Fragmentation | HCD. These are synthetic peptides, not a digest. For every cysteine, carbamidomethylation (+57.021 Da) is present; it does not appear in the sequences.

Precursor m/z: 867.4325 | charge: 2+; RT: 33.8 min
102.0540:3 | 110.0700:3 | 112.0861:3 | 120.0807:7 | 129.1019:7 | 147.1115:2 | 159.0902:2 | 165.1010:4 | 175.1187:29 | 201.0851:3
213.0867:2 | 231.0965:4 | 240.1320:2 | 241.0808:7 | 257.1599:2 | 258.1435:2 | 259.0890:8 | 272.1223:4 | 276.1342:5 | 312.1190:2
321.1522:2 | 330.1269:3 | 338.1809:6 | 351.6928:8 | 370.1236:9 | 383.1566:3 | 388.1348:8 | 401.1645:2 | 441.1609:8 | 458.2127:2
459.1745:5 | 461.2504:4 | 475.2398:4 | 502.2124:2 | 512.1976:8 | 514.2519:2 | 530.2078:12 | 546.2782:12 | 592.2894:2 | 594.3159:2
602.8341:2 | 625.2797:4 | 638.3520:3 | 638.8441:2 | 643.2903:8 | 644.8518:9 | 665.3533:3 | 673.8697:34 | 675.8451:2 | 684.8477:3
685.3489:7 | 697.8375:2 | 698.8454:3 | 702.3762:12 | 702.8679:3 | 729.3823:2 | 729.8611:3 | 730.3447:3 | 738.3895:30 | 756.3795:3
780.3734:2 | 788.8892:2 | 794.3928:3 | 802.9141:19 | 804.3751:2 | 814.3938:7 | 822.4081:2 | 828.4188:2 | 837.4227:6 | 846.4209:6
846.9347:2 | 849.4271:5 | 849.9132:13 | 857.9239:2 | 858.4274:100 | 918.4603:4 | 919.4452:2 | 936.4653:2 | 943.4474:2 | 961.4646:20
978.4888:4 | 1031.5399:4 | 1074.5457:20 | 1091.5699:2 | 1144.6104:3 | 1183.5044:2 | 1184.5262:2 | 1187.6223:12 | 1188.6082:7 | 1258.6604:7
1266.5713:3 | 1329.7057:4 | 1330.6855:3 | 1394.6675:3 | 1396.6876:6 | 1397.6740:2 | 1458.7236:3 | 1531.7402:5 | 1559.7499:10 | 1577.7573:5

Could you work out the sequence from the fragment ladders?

Converting the precursor at m/z 867.4325 (2+) to neutral mass gives 1732.850 Da.

For the y series, read from the C-terminus and start from water plus a proton (19.018):
y1 175.1187: +156.1009 = R
y2 338.1809: +163.0622 = Y
y3 475.2398: +137.0589 = H
y4 546.2782: +71.0384 = A
y5 702.3762: +156.0980 = R
y7 978.4888: +276.1126 = possibly E + F
y8 1091.5699: +113.0811 = L/I
Step from the final y ion to the whole peptide (MH+): 642.29 = unidentified residues

The b ions, taken from the N-terminus, build up from a proton (1.007):
b2 259.0890: +258.0817 = tentatively E + E
b3 388.1348: +129.0458 = E
b4 459.1745: +71.0397 = A
b5 530.2078: +71.0333 = A
b6 643.2903: +113.0825 = L/I
b7 756.3795: +113.0892 = L/I
b? 1396.6876: +640.3081 = unidentified residues
b? 1559.7499: +163.0623 = Y
Beyond the last b ion, up to the whole peptide (MH+, less water): 156.10 = R

So far the sequence reads {258.0817}EAALL{276.1126}RAHYR, with masses in place of the unread parts. I and L are not distinguished.

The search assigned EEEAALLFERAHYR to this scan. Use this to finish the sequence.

258.0817 = EE (calculated 258.085)
276.1126 = FE (calculated 276.111)
The whole peptide comes to 1732.853 Da, against 1732.850 measured.

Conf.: high, 99%
Peak identities: {"102.0540": "a1", "110.0700": "H immonium", "112.0861": "R-17 immonium", "120.0807": "F immonium", "175.1187": "y1", "201.0851": "int. EA", "231.0965": "a2", "241.0808": "b2-18", "259.0890": "b2", "272.1223": "int. EAA", "312.1190": "int. EEA-18", "321.1522": "y2-17", "330.1269": "int. EEA", "338.1809": "y2", "370.1236": "b3-18", "388.1348": "b3", "401.1645": "int. EEAA", "441.1609": "b4-18", "458.2127": "y3-17", "459.1745": "b4", "475.2398": "y3", "502.2124": "a5", "512.1976": "b5-18", "530.2078": "b5", "546.2782": "y4", "594.3159": "y9-17(2+)", "602.8341": "y9(2+)", "625.2797": "b6-18", "638.3520": "y10(2+)", "643.2903": "b6", "665.3533": "y11-17(2+)", "673.8697": "y11(2+)", "685.3489": "y5-17", "698.8454": "b12(2+)", "702.3762": "y5", "729.3823": "y12-18(2+)", "738.3895": "y12(2+)", "756.3795": "b7", "780.3734": "b13(2+)", "794.3928": "y13-17(2+)", "802.9141": "y13(2+)", "814.3938": "y6-17", "858.4274": "precursor-18(2+)", "961.4646": "y7-17", "978.4888": "y7", "1074.5457": "y8-17", "1091.5699": "y8", "1187.6223": "y9-17", "1258.6604": "y10-17", "1329.7057": "y11-17", "1396.6876": "b12", "1458.7236": "y12-17", "1559.7499": "b13"}